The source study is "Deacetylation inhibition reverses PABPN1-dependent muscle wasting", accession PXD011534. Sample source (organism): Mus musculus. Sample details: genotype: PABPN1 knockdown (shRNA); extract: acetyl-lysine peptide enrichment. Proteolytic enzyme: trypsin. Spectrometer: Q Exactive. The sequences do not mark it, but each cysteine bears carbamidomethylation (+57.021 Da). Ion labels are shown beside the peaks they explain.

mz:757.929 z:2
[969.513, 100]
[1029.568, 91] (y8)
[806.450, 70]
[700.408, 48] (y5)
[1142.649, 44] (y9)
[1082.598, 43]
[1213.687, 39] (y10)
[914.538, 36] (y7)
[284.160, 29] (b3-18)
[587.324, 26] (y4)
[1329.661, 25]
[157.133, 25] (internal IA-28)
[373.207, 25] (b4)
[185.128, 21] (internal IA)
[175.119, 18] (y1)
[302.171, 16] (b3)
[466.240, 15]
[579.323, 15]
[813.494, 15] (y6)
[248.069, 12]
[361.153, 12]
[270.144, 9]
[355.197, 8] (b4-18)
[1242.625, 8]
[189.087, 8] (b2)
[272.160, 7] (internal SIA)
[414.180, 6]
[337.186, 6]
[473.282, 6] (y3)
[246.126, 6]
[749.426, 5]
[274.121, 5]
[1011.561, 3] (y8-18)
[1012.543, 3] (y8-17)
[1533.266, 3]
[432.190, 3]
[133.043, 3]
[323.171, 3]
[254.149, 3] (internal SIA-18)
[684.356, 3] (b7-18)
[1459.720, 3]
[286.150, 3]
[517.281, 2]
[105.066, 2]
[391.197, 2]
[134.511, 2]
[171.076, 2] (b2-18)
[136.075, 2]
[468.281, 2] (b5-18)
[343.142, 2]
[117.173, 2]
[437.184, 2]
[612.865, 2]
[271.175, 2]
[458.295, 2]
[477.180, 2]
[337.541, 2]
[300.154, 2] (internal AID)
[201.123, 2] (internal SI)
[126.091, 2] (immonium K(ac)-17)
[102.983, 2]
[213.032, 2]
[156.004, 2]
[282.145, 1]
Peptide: TSIAIDTIINQK(ac)R (confidence 99%)
Monoisotopic mass: 1513.8464 Da
Bonds covered: 10 of 12
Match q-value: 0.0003
Source protein: ATP synthase F(1) complex subunit alpha, mitochondrial (Atp5f1a, Q03265)
Protein's organism: Mus musculus
Order not shown by the fragments: T1-S2, Q11-K12